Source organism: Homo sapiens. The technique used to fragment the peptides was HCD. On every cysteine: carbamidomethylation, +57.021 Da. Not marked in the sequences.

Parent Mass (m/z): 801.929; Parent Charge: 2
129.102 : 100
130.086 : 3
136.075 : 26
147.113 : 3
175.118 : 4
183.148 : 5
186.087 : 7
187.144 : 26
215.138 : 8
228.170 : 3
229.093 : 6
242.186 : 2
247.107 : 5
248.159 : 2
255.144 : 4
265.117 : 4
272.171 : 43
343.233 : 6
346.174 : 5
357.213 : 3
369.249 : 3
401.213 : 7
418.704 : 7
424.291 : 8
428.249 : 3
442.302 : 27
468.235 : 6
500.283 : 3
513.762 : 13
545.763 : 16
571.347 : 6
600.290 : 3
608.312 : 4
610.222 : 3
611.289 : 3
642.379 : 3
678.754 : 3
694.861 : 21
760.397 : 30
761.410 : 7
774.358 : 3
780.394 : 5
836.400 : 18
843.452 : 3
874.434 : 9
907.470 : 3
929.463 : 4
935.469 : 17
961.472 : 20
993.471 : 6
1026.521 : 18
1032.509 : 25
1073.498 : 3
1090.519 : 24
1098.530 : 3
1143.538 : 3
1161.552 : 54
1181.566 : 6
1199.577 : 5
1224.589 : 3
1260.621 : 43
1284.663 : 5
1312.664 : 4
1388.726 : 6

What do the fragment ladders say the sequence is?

The uncharged mass of the precursor at m/z 801.929 (2+) is 1601.843 Da.

Here is the y series, read from the C-terminus and starting from water plus a proton (19.018):
y1 175.118: +156.100 = R
y2 272.171: +97.053 = P
y3 401.213: +129.042 = E
y4 500.283: +99.070 = V
y6 760.397: +260.114 = possibly L/I + M(+15.99), or P + Y
y7 874.434: +114.037 = N
y8 961.472: +87.038 = S
y9 1032.509: +71.037 = A
y10 1161.552: +129.043 = E
y11 1260.621: +99.069 = V
y12 1388.726: +128.105 = K
From the final y ion to the whole peptide (MH+): 214.12 = possibly L/I + T

Beginning at a proton (1.007), read the b ions from the N-terminus:
b2 215.138: +214.131 = possibly L/I + T
b3 343.233: +128.095 = K
b4 442.302: +99.069 = V
b5 571.347: +129.045 = E
b6 642.379: +71.032 = A
b8 843.452: +201.073 = possibly N + S

From these steps alone: <gap 214.131>KVEASN<gap 260.114>VEPR.

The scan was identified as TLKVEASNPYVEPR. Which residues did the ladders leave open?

Gap 214.131 -> TL (214.132)
Gap 260.114 -> PY (260.116)
Its calculated mass is 1601.841 Da, and the precursor gives 1601.843.

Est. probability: 99%
Ions assigned:
ion	m/z
y1	175.118
y2	272.171
y3	401.213
y4	500.283
y6	760.397
y7	874.434
y8	961.472
y9	1032.509
y10	1161.552
y11	1260.621
y12	1388.726
y12²⁺	694.861
b2	215.138
b3	343.233
b4	442.302
b5	571.347
b6	642.379
b8	843.452
y2-NH3	255.144
y10-H2O	1143.538
b4-H2O	424.291
a2	187.144
internal KV	228.170
internal LK	242.186
internal KVE	357.213
internal KVEA	428.249
Y immonium	136.075